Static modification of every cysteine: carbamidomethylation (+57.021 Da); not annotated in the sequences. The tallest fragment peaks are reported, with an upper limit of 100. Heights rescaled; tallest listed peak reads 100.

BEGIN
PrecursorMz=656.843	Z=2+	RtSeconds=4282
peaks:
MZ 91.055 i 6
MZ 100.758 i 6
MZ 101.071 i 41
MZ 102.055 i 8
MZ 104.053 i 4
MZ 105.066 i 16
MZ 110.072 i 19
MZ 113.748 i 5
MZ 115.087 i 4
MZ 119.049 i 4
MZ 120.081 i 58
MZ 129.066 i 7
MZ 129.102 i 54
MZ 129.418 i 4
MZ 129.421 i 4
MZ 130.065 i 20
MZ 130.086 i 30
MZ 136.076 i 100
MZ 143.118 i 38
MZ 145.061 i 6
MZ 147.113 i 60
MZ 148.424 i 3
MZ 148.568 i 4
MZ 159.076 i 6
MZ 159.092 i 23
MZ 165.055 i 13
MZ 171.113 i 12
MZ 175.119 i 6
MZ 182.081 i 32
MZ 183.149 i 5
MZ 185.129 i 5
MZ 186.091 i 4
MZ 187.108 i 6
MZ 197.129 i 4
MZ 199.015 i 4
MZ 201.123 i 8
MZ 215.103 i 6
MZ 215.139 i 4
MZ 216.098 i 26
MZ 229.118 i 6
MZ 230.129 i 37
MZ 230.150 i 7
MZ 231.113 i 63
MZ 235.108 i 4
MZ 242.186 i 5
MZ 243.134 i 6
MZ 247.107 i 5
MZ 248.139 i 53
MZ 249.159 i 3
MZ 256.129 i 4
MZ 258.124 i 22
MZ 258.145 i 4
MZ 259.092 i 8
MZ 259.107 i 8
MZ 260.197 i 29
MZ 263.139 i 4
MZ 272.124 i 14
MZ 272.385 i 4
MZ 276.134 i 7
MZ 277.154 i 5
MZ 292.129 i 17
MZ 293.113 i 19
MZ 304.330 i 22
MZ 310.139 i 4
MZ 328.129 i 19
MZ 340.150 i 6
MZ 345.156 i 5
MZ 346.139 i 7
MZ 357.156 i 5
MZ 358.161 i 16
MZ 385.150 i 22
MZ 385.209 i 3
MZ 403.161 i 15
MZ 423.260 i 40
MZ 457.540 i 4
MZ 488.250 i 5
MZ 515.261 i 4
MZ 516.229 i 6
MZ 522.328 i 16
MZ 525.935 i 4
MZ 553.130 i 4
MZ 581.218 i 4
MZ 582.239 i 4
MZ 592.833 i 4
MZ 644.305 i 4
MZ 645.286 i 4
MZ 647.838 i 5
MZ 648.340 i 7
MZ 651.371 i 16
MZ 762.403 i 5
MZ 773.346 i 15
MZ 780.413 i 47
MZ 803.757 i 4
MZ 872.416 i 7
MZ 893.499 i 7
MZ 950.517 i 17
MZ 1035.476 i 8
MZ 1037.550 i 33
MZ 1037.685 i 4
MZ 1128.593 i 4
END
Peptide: QFSGIEEVYLK (prob. 0.99)
Modifications: none
Matched intensity: 63%
Neutral mass: 1311.671 Da
Fragment annotation: 101.071 -> a1+; 102.055 -> immonium E; 120.081 -> immonium F; 129.102 -> y1-H2O+; 130.086 -> y1-NH3+; 136.076 -> immonium Y; 143.118 -> int(GI-CO); 145.061 -> int(SG); 147.113 -> y1+; 171.113 -> int(GI); 201.123 -> int(EV-CO); 215.139 -> int(IE-CO); 229.118 -> int(EV); 235.108 -> int(FS); 242.186 -> y2-H2O+; 243.134 -> int(IE); 248.139 -> a2+; 249.159 -> int(YL-CO); 258.124 -> b2-H2O+; 258.145 -> int(SGI); 259.092 -> int(EE); 259.107 -> b2-NH3+; 260.197 -> y2+; 263.139 -> int(VY); 276.134 -> b2+; 277.154 -> int(YL); 292.129 -> int(FSG); 340.150 -> int(EEV-H2O); 345.156 -> b3-H2O+; 346.139 -> b3-NH3+; 358.161 -> int(EEV); 403.161 -> b4-NH3+; 423.260 -> y3+; 515.261 -> b5-H2O+; 522.328 -> y4+; 644.305 -> b6-H2O+; 645.286 -> b6-NH3+; 647.838 -> precursor-H2O++; 648.340 -> precursor-H2O++ isotope; 651.371 -> y5+; 762.403 -> y6-H2O+; 773.346 -> b7-H2O+; 780.413 -> y6+; 872.416 -> b8-H2O+; 893.499 -> y7+; 950.517 -> y8+; 1035.476 -> b9-H2O+; 1037.550 -> y9+

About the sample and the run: The peptides result from digestion with trypsin. Spectra from Q Exactive.